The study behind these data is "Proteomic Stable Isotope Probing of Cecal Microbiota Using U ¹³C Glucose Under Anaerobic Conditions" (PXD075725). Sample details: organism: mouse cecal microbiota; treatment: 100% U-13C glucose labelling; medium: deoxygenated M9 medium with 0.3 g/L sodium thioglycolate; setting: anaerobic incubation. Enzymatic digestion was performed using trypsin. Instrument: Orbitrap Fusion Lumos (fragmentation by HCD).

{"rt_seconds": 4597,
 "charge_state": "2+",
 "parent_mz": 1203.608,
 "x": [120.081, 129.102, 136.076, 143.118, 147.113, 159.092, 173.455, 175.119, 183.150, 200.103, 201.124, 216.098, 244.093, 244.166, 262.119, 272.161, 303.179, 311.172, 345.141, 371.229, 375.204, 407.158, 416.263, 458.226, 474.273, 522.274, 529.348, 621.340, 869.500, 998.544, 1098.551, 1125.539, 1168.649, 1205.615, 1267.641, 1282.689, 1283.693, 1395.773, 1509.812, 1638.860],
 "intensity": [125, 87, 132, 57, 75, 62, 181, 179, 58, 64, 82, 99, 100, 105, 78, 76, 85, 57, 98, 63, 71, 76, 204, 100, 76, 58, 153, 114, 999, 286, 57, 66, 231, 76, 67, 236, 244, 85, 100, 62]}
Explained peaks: y1 (175.119), y2 (303.179), y3 (416.263), y4 (529.348), y7 (869.500), y8 (998.544), y10 (1168.649), y11 (1282.689), y12 (1395.773), y13 (1509.812), y14 (1638.860), b4 (458.226), b3-H2O (311.172), internal TN (216.098), internal NE (244.093), internal TNE (345.141), internal NEY (407.158), Imm-F (120.081), Imm-Y (136.076), Imm-W (159.092), y11 iso1 (1283.693)
ID: ITNEYFENLNGLEPGWILQR [99%]
Modified residues: none
Chemical formula: C110H164N28O33
Calculated monoisotopic mass: 2405.2016 Da
Cleavages seen: 12 of 19
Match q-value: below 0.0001
Neutral mass: 2405.201 Da
Residues whose order the peaks leave open: I1-E4, Y5-F6, G11-L12, P14-W16